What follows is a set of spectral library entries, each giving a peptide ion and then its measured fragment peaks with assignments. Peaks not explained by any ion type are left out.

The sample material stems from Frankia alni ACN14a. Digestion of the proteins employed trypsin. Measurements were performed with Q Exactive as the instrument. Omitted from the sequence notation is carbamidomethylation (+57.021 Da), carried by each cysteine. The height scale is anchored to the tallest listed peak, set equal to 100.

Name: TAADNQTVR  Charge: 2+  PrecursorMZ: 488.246
74.06 7 a1
145.10 100 a2
173.09 66 b2
175.12 19 y1
617.34 22 y5
732.36 25 y6
803.41 45 y7
Certainty: 99%

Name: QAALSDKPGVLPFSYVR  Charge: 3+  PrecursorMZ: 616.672
136.08 9 imm(Y)
155.08 18 internal PG
157.13 5 internal AL-CO
172.11 11 a2
175.12 15 y1
182.09 11 b2-H2O
185.13 5 internal AL
200.10 11 b2
244.13 6 internal DK
253.13 7 b3-H2O
254.11 5 b3-NH3
254.15 14 internal PGV
271.14 6 b3
366.22 6 b4-H2O
382.24 4 internal KPGV
384.71 19 y6++
524.28 15 y4
531.80 4 b11-H2O++
567.82 4 y10++
610.67 8 precursor-H2O+++
631.87 5 y11++
654.36 6 b13-NH3++
671.35 20 y5
696.37 5 b7-H2O
697.39 10 b14-H2O++
768.40 100 y6
824.96 6 y15++
825.46 8 y15++ isotope
851.43 7 b9-NH3
881.49 17 y7
950.50 6 b10-NH3
1037.58 8 y9
1134.63 43 y10
Certainty: 99%

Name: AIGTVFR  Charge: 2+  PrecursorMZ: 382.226
72.08 6 imm(V)
86.10 59 imm(L/I)
120.08 4 imm(F)
157.13 100 a2
158.09 2 y1-NH3
173.13 2 internal TV-CO
175.12 13 y1
185.13 16 b2
201.12 2 internal TV
240.13 5 internal GTV-H2O
242.15 2 b3
258.15 2 internal GTV
281.16 3 y5-H2O++
305.16 8 y2-NH3
322.19 3 y2
337.70 2 y6-H2O++
404.23 1 y3-NH3
421.26 5 y3
522.30 5 y4
561.32 7 y5-H2O
579.33 64 y5
Certainty: 99%